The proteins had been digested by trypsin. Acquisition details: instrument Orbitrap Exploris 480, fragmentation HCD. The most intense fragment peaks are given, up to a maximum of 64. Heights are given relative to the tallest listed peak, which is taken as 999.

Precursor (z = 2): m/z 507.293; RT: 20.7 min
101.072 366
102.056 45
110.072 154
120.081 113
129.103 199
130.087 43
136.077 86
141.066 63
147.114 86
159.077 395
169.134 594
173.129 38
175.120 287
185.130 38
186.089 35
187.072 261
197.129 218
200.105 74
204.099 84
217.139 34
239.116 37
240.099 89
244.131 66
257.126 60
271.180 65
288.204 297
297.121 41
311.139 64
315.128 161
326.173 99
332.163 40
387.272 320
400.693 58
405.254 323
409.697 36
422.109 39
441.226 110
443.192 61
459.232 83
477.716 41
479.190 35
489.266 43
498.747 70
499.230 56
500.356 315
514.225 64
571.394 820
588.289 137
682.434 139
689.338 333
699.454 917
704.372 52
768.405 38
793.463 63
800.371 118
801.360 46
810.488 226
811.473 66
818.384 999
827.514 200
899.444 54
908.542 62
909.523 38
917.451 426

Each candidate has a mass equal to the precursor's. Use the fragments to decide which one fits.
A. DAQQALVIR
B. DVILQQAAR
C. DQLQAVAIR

A
Matches (b and y ions) = 11 for A, 1 for B and 2 for C.

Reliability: confident, 99%
Fragment matches:
y1 +R	175.120
y2 +I	288.204
y3 +V	387.272
y4 +L	500.356
y5 +A	571.394
y6 +Q	699.454
y7 +Q	827.514
b2 +DA	187.072
b3 +Q	315.128
b4 +Q	443.192
b5 +A	514.225
y2-NH3	271.180
y7-NH3	810.488
b3-H2O	297.121
a2	159.077
internal-AL	185.130
internal-AQ	200.105
internal-QQ	257.126
immonium Q	101.072